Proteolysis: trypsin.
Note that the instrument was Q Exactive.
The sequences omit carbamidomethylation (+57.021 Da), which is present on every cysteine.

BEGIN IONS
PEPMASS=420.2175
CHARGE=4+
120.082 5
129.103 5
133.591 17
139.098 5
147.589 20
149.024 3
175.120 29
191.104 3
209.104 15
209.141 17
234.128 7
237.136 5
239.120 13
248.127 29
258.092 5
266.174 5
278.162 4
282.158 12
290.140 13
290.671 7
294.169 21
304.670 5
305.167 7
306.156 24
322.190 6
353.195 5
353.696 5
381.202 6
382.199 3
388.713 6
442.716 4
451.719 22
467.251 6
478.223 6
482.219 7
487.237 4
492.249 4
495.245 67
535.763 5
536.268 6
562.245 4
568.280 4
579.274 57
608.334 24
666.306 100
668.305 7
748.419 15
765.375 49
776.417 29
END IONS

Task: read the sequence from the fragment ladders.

The 4+ precursor at m/z 420.2175 corresponds to a neutral mass of 1676.841 Da.

y-ion ladder, read starting at the C-terminus, from H2O plus a proton (19.018):
y1 175.120: +156.102 = R
y2 322.190: +147.070 = F
y3 482.219: +160.029 = C(+57.02)
y4 579.274: +97.055 = P
y5 666.306: +87.032 = S
y6 765.375: +99.069 = V
Interval from the last y ion to the full peptide (MH+): 912.47 = an unread stretch

b series | from N-terminus | start H+ (1.007):
b2 294.169: +293.162 = perhaps H + R (order unknown)
b3 381.202: +87.033 = S
b4 495.245: +114.043 = N
b5 608.334: +113.089 = L/I
b7 776.417: +168.083 = perhaps A + P (order unknown)

Across the two ladders, b 776.417 to the complement of y 765.375: 137.06 = H

These singly charged ions give only part of the sequence: <293.162>SNL<168.083>HVSPCFR. Read L as L or I.

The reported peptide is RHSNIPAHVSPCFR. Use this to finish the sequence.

The gap of 293.162 is RH, calculated 293.160.
The gap of 168.083 is PA, calculated 168.090.
Total: 1676.832 Da calculated, 1676.841 Da from the precursor.

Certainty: confident, 99%
Fragment matches: y1 175.120 | y2 322.190 | y3 482.219 | y4 579.274 | y4^2 290.140 | y5 666.306 | y6 765.375 | y7^2 451.719 | y8^2 487.237 | y9^2 535.763 | b2 294.169 | b2^2 147.589 | b3 381.202 | b3^2 191.104 | b4 495.245 | b4^2 248.127 | b5 608.334 | b5^2 304.670 | b6^2 353.195 | b7 776.417 | b7^2 388.713 | b8^3 305.167 | y4-NH3 562.245 | y7-H2O^2 442.716 | b4-NH3 478.223 | b4-H2O^2 239.120 | a2 266.174 | a4 467.251 | int(AH) 209.104 | int(HV-CO) 209.141 | int(HV) 237.136 | int(PC) 258.092 | int(PAH) 306.156 | F immonium 120.082 | y9^2 M+1 536.268